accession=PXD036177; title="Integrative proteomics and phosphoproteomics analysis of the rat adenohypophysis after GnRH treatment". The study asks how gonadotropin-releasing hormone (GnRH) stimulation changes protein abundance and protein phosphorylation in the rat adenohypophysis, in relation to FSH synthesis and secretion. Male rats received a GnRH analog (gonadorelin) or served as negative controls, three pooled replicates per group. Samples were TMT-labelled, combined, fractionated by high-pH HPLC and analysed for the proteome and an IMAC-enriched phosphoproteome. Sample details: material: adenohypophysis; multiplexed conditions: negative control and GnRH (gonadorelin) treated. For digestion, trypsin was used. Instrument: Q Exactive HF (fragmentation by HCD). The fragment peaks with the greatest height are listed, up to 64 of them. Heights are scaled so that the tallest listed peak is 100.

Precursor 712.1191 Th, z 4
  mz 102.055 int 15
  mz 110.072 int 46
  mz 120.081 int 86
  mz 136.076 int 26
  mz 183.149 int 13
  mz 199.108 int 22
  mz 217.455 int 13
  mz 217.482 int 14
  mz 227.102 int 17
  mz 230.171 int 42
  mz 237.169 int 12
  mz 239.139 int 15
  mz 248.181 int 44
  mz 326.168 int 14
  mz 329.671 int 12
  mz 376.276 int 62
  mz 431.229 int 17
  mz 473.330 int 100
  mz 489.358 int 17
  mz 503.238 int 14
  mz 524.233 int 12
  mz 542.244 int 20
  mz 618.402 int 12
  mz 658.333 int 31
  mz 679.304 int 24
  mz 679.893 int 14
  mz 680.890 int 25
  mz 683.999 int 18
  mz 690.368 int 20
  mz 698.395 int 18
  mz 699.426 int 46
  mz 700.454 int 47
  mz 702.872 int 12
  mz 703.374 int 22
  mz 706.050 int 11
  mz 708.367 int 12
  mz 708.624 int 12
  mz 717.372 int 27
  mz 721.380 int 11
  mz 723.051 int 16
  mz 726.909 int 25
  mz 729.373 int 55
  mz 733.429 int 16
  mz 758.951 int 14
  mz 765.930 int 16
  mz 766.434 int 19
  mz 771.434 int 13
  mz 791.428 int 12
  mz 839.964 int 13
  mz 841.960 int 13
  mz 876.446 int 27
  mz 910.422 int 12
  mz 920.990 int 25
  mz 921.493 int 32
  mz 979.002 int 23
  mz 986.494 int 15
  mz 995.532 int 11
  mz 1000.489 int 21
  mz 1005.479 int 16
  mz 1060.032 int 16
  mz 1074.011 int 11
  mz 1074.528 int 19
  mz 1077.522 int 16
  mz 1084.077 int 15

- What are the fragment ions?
  376.276 y1 +K[TMT6plex], 473.330 y2 +P, 237.169 y2 2+, 699.426 y4 +PE, 698.395 y10 2+, 726.909 y11 2+ +G, 791.428 y12 2+ +E, 841.960 y13 2+ +T, 920.990 y15 2+ +GT, 658.333 b4, 729.373 b5 +A, 876.446 b6 +F, 1005.479 b7 +E, 1000.489 b17 2+, 1074.011 b18 2+ +F, 102.055 immonium E, 120.081 immonium F, 230.171 intact tag, 921.493 y15 2+ isotope

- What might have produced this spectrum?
  [TMT6plex]-GQQDAFEGTTEGPRPQAFPEPK[TMT6plex] [99%]

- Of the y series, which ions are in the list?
  y1, y2, y4, y10, y11, y12, y13 and y15.

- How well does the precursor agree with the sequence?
  The calculated m/z is 712.1185, so the error is +0.9 ppm.

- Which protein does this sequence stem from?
  Chromogranin-A (Chga, P10354), residues 154 to 175.